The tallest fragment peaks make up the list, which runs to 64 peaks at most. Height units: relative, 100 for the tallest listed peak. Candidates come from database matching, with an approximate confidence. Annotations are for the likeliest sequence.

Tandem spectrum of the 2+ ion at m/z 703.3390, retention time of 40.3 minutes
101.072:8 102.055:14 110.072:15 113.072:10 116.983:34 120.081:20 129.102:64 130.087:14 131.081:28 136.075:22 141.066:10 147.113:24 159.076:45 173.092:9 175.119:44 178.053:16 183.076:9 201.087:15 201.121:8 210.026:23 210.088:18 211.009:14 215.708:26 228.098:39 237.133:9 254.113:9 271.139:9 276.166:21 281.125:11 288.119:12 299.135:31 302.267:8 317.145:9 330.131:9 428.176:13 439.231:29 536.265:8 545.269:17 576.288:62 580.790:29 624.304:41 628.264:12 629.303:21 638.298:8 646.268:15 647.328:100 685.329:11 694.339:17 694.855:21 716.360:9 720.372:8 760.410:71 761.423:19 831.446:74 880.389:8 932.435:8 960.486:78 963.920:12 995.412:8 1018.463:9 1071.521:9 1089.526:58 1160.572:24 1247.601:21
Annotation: 175.119 = y1, 276.166 = y2, 439.231 = y3, 576.288 = y4, 647.328 = y5, 760.410 = y6, 831.446 = y7, 960.486 = y8, 1089.526 = y9, 545.269 = y9^2, 1160.572 = y10, 580.790 = y10^2, 1247.601 = y11, 624.304 = y11^2, 159.076 = b2, 317.145 = b4, 646.268 = b7, 1071.521 = y9-H2O, 536.265 = y9-H2O^2, 141.066 = b2-H2O, 228.098 = b3-H2O, 299.135 = b4-H2O, 428.176 = b5-H2O, 131.081 = a2, 694.339 = precursor-H2O^2, 173.092 = int. AE-CO, 183.076 = int. AE-H2O, 201.087 = int. AE, 288.119 = int. SAE, 330.131 = int. AEE, 102.055 = Imm-E, 110.072 = Imm-H, 136.075 = Imm-Y
Sequence: GTSAEEALAHYTR (prob. 99%)
Mods: none; Calculated mass: 1404.6634 Da; Precursor error: +0.1 ppm; Cleavages seen: 11 of 12; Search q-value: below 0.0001; Protein: Uncharacterized protein (Esi_0022_0160, D8LIK4); Organism: Ectocarpus siliculosus; Residues whose order the peaks leave open: G1-T2

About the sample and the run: Taxon: Ectocarpus siliculosus. Recorded for this sample: strain: Ec32; material: histones from isolated nuclei; extract: acid-extracted histones, SDS-PAGE gel band, protease digest. Digestion of the proteins employed trypsin. How were the spectra acquired? On Q Exactive HF-X, using HCD.